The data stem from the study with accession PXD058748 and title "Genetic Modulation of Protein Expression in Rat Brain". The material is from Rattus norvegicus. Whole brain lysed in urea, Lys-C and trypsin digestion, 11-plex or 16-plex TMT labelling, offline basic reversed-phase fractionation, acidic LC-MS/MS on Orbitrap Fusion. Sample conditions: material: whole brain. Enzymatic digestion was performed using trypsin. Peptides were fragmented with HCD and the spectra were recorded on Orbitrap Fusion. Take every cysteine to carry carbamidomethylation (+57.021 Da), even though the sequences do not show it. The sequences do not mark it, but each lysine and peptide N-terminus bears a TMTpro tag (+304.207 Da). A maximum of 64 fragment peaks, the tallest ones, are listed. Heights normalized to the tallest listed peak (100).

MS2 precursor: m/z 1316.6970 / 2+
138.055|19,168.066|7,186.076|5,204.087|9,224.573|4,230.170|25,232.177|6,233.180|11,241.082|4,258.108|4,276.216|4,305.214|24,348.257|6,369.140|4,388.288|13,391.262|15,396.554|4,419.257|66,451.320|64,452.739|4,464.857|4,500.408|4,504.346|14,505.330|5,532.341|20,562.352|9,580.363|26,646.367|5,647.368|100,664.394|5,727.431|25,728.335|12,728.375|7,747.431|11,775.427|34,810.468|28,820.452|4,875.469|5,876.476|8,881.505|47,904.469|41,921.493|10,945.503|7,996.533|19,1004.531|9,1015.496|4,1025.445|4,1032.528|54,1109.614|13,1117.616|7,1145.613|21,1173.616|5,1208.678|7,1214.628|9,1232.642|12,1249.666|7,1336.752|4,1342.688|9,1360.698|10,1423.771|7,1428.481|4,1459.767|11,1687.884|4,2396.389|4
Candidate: NLDQEQLSQVLDAM(+15.99)FEK - 0.99
Modifications: oxidation on M14; Elemental formula: C102[13C]14H188N24[15N]4O38S; Share of listed intensity explained: 78%; Bonds covered: 14 of 16; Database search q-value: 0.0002; Species: Rattus norvegicus; Neutral mass: 2631.379 Da
Annotated peaks: y1 at 451.320, y2 at 580.363, y3 at 727.431, y5 at 945.503, y7 at 1173.616, b1 at 419.257, b2 at 532.341, b3 at 647.368, b4 at 775.427, b5 at 904.469, b6 at 1032.528, b7 at 1145.613, b8 at 1232.642, b9 at 1360.698, b10 at 1459.767, b12 at 1687.884, y2-18 at 562.352, y4-64 at 810.468, y5-64 at 881.505, y6-64 at 996.533, y7-64 at 1109.614, y8-64 at 1208.678, y10-64 at 1423.771, b6-17 at 1015.496, b8-18 at 1214.628, b9-18 at 1342.688, a1 at 391.262, a2 at 504.346, a4 at 747.431, a5 at 876.476, a6 at 1004.531, a7 at 1117.616, int. QE at 258.108, cleaved tag at 305.214